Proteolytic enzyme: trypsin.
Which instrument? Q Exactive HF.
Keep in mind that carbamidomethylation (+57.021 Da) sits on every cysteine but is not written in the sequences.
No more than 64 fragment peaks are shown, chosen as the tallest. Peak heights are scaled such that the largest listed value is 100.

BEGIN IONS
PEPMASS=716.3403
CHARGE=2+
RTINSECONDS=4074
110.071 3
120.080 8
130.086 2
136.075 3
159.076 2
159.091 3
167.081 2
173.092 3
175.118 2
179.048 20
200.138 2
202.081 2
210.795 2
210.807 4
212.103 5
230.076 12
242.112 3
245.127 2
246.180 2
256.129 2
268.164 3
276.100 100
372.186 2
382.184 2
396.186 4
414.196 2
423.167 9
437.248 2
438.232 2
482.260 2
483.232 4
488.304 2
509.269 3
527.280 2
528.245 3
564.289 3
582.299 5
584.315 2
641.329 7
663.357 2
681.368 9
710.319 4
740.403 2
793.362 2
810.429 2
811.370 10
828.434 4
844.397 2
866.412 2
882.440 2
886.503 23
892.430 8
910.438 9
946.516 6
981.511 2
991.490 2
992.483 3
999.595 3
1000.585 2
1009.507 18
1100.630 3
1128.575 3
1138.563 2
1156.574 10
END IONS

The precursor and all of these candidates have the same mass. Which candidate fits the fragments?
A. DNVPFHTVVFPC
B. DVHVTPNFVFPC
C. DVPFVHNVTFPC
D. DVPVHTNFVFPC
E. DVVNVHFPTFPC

Choice A (DNVPFHTVVFPC). b and y ions that find a matching peak: 9 for A, 7 for B, 5 for C, 7 for D and 6 for E.

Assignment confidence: 0.99
Annotation:
imm(H): 110.071
imm(F): 120.080
y1: 179.048
a2: 202.081
b2: 230.076
PF internal: 245.127
y2: 276.100
PFH internal: 382.184
y3: 423.167
HTVV internal: 437.248
PFHT internal: 483.232
PFHTV internal: 582.299
PFHTVV internal: 681.368
b6: 710.319
b7-H2O: 793.362
b7: 811.370
a8: 882.440
b8-H2O: 892.430
b8: 910.438
a9: 981.511
b9-H2O: 991.490
b9-NH3: 992.483
b9: 1009.507
a10: 1128.575
b10-H2O: 1138.563
b10: 1156.574